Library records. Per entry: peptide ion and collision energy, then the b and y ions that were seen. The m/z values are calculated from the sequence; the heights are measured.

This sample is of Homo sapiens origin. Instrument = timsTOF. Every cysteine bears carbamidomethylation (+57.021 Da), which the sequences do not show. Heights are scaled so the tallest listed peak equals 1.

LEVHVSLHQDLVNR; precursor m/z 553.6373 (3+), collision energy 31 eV
243.134=0.192 <b2+>;
289.162=0.073 <y2+>;
388.230=0.230 <y3+>;
441.233=0.268 <y7++>;
479.261=0.150 <b4+>;
501.314=1.000 <y4+>;
541.291=0.530 <y9++>;
578.330=0.176 <b5+>;
579.799=0.262 <b10++>;
590.825=0.444 <y10++>;
616.341=0.294 <y5+>;
659.355=0.348 <y11++>;
665.362=0.252 <b6+>;
708.889=0.505 <y12++>;
744.400=0.412 <y6+>;
778.446=0.153 <b7+>;
881.459=0.176 <y7+>;
915.505=0.211 <b8+>;
994.543=0.042 <y8+>;
1081.575=0.224 <y9+>;
1180.643=0.240 <y10+>

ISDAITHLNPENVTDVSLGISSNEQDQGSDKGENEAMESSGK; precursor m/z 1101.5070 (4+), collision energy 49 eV
378.198=1.000 <y4+>;
483.256=0.873 <b9++>;
653.325=0.794 <b12++>;
702.859=0.892 <b13++>;
810.897=0.510 <b15++>;
827.355=0.490 <y16++>;
851.462=0.088 <b8+>;
860.431=0.588 <b16++>;
903.947=0.667 <b17++>;
952.404=0.569 <y9+>;
965.505=0.961 <b9+>;
989.000=0.696 <b19++>;
1045.542=0.882 <b20++>;
1070.440=0.422 <y20++>;
1113.956=0.833 <y21++>;
1138.468=0.225 <y11+>;
1157.472=0.902 <y22++>;
1214.014=0.726 <y23++>;
1242.525=0.657 <y24++>;
1342.583=0.588 <y26++>;
1449.631=0.412 <y28++>

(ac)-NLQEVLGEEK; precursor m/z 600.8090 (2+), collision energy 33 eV
270.145=0.332 <b2+>;
462.219=0.433 <y4+>;
527.246=1.000 <b4+>;
575.304=0.137 <y5+>;
626.314=0.348 <b5+>;
674.372=0.326 <y6+>;
739.398=0.025 <b6+>;
803.415=0.255 <y7+>;
925.463=0.197 <b8+>;
931.473=0.441 <y8+>;
1054.505=0.148 <b9+>

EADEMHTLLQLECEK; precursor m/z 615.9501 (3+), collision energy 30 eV
436.186=0.534 <y3+>;
565.229=0.504 <y4+>;
635.827=0.573 <y10++>;
678.313=0.664 <y5+>;
701.347=0.664 <y11++>;
765.868=0.344 <y12++>;
806.371=0.527 <y6+>;
814.304=0.260 <b7+>;
823.382=0.595 <y13++>;
858.900=1.000 <y14++>;
927.388=0.481 <b8+>;
1032.539=0.313 <y8+>;
1168.530=0.397 <b10+>

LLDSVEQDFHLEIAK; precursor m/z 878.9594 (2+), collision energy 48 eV
227.175=0.359 <b2+>;
331.234=0.281 <y3+>;
342.202=0.635 <b3+>;
429.234=1.000 <b4+>;
460.277=0.371 <y4+>;
528.303=0.258 <b5+>;
573.361=0.934 <y5+>;
657.345=0.240 <b6+>;
710.420=0.730 <y6+>;
857.488=0.569 <y7+>;
972.515=0.138 <y8+>;
1100.573=0.258 <y9+>;
1184.558=0.162 <b10+>;
1229.616=0.293 <y10+>;
1328.684=0.174 <y11+>;
1426.685=0.138 <b12+>;
1530.743=0.401 <y13+>

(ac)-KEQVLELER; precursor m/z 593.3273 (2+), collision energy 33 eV
300.155=0.233 <b2+>;
428.214=0.474 <b3+>;
527.282=0.415 <b4+>;
546.288=1.000 <y4+>;
659.372=0.447 <y5+>;
758.441=0.356 <y6+>;
886.499=0.328 <y7+>;
1015.542=0.292 <y8+>

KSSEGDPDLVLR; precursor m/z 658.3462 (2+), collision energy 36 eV
500.355=0.546 <y4+>;
604.257=0.711 <b6+>;
712.435=1.000 <y6+>;
816.337=0.845 <b8+>;
884.484=0.742 <y8+>;
1013.526=0.320 <y9+>;
1100.558=0.495 <y10+>;
1187.590=0.412 <y11+>

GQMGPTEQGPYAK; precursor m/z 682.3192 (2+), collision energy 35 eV
317.128=0.537 <b3+>;
374.149=0.371 <b4+>;
381.213=0.278 <y3+>;
478.266=0.132 <y4+>;
535.287=0.437 <y5+>;
663.346=0.887 <y6+>;
792.389=0.556 <y7+>;
829.351=0.298 <b8+>;
893.436=0.305 <y8+>;
990.489=1.000 <y9+>;
1047.510=0.271 <y10+>;
1178.551=0.079 <y11+>